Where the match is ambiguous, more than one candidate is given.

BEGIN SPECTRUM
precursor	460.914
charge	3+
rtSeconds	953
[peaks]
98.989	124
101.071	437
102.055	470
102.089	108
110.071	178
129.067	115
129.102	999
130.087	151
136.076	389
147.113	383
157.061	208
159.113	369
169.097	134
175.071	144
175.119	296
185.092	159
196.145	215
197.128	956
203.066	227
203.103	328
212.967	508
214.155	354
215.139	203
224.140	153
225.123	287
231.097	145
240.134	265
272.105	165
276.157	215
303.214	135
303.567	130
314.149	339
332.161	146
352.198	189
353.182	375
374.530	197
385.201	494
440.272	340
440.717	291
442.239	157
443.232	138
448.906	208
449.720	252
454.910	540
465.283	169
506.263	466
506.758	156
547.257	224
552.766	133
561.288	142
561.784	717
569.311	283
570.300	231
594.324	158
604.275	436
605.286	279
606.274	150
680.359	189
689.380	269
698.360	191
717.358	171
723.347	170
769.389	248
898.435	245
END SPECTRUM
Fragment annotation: 147.113 y1 +K, 303.214 y2 +R, 440.272 y3 +H, 569.311 y4 +E, 698.360 y5 +E, 769.389 y6 +A, 385.201 y6++, 898.435 y7 +E, 449.720 y7++, 506.263 y8++ +L, 570.300 y9++ +Q, 129.102 y1-H2O, 130.087 y1-NH3, 276.157 y4-H2O++, 680.359 y5-H2O, 440.717 y7-H2O++, 561.288 y9-H2O++, 561.784 y9-NH3++, 224.140 b2-H2O, 225.123 b2-NH3, 352.198 b3-H2O, 353.182 b3-NH3, 465.283 b4-H2O, 594.324 b5-H2O, 101.071 a1, 214.155 a2, 454.910 parent-H2O+++, 102.055 E immonium, 110.071 H immonium
Putative IDs: {"QLQLEAEEHRK": "almost certain"}
Modified residues: none; Chemical formula: C58H97N19O20; Explained intensity: 53%; Bonds covered: 9 of 10; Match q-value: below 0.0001; Protein: Leucine rich repeat containing 47 (LRRC47, A0AAA9TA93); Order taken from the database: Q1-L2

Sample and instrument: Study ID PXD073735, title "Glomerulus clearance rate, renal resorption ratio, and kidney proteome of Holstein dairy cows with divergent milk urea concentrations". Sample from Bos taurus. Digested with trypsin. Analysis was carried out on Q Exactive HF.